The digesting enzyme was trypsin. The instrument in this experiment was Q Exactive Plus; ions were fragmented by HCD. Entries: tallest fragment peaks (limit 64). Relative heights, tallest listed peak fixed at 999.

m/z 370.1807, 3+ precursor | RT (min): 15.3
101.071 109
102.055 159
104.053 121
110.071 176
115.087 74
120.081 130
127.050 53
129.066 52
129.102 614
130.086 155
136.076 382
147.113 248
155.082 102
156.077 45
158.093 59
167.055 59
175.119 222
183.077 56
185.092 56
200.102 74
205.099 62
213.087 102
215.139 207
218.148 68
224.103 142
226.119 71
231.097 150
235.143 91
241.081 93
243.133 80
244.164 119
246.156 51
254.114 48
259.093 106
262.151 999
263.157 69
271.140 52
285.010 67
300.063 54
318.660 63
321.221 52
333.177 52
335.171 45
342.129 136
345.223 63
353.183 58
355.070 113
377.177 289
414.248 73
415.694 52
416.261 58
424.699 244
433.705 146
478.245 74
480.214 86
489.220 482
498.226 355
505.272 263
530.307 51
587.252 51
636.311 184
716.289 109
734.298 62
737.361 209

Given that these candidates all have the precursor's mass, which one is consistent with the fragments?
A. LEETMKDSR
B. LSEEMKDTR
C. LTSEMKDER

Final answer: A, LEETMKDSR. Matched ions (b and y): 10 for A, 2 for B and 3 for C.

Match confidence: 0.99
Peak labels:
imm. E 102.06
imm. M 104.05
y1-NH3+ 158.09
y1+ 175.12
int ET-H2O 213.09
a2+ 215.14
int ET 231.10
int EE-H2O 241.08
b2+ 243.13
int EE 259.09
y2+ 262.15
y5++ 318.66
y3+ 377.18
y7-H2O++ 424.70
y7++ 433.71
y8-H2O++ 489.22
y8++ 498.23
y4+ 505.27
y5+ 636.31
y6+ 737.36